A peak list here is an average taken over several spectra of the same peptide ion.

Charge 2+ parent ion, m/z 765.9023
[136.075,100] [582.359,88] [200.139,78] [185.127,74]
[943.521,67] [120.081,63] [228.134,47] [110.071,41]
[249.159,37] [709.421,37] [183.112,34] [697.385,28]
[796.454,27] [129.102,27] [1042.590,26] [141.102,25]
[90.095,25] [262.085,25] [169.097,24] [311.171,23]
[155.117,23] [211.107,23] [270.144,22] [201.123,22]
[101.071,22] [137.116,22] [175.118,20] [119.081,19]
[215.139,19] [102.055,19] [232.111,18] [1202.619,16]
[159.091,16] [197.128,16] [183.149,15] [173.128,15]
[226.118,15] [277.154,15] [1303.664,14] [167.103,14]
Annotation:
  185.127 y1 +R[+10.0083]
  582.359 y5
  697.385 y6 +D
  796.454 y7 +V
  943.521 y8 +F
  1042.590 y9 +V
  1202.619 y10 +C[+57.0215]
  1303.664 y11 +T
  228.134 b2 +NL
  211.107 b2-NH3
  311.171 b3-H2O
  200.139 a2
  197.128 int(LT-H2O)
  215.139 int(LT)
  262.085 int(TC[+57.0215])
  120.081 immonium F
Putative peptide: NLTC[+57.0215]VFVDNGLLR[+10.0083]
Probability correct: 99%
Other possibilities: n/a
Calculated monoisotopic mass: 1529.7900 Da; Matched intensity: 50%; From protein: GMP synthase [glutamine-hydrolyzing] (guaA, P04079); Organism: Escherichia coli

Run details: The sample derives from Escherichia coli. Fragmentation technique: HCD.